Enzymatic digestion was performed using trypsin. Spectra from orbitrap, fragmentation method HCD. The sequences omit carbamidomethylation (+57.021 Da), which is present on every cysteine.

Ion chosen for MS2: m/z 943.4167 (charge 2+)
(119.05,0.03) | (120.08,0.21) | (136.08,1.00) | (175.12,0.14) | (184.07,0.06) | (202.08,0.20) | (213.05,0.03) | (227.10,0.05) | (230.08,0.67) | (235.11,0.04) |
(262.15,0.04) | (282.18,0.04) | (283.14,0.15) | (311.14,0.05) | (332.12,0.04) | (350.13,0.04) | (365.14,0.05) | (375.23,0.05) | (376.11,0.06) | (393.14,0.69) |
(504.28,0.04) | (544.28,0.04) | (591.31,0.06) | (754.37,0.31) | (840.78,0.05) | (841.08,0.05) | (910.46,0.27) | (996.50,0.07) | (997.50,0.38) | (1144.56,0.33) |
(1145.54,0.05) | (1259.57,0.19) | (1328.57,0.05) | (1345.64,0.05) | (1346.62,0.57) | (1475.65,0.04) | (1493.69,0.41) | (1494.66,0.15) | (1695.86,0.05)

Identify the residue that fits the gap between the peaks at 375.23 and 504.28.
For a gap of 129.05, the match is glutamine (Q) with deamidation, with residue mass 129.04.

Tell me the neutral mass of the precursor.
1884.819 Da, calculated as (m/z − 1.00728) × 2.

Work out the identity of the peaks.
  175.12 y1 +R
  262.15 y2 +S
  375.23 y3 +I
  504.28 y4 +Q(+0.98)
  591.31 y5 +S
  754.37 y6 +Y
  910.46 y8 +GV
  997.50 y9 +S
  1144.56 y10 +F
  1259.57 y11 +D
  1346.62 y12 +S
  1493.69 y13 +F
  230.08 b2 +ND
  393.14 b3 +Y
  213.05 b2-17
  376.11 b3-17
  202.08 a2
  365.14 a3
  235.11 internal-FS
  283.14 internal-YF-28
  311.14 internal-YF
  332.12 internal-FSD-18
  350.13 internal-FSD
  120.08 imm(F)
  136.08 imm(Y)

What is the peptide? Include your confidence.
1. NDYFSDFSGVYSQ(+0.98)ISR (confidence 0.99)

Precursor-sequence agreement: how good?
By calculation the m/z is 943.4156, which means an error of +1.2 ppm.

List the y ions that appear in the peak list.
y1, y2, y3, y4, y5, y6, y8, y9, y10, y11, y12 and y13.

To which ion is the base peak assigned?
The annotation at m/z 136.08 is imm(Y), which stands for the immonium ion of tyrosine.